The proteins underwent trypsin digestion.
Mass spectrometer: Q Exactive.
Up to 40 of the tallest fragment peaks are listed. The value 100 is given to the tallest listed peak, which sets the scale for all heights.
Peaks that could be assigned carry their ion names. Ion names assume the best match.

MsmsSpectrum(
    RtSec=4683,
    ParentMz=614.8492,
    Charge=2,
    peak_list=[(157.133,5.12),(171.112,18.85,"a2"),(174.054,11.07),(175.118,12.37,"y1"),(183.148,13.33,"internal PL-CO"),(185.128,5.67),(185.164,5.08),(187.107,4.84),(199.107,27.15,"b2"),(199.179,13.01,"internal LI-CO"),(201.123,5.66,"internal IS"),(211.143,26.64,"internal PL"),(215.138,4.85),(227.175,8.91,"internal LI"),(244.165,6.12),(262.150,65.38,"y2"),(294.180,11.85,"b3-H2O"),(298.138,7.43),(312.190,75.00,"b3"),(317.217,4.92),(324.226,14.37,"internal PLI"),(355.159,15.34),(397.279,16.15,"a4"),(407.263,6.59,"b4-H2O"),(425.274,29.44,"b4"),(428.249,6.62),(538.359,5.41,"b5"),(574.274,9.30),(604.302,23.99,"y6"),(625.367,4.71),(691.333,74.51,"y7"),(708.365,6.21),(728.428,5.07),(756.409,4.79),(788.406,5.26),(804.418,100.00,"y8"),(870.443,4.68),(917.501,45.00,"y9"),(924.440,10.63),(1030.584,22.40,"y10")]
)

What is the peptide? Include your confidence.
TPLIISGAVDSR - confident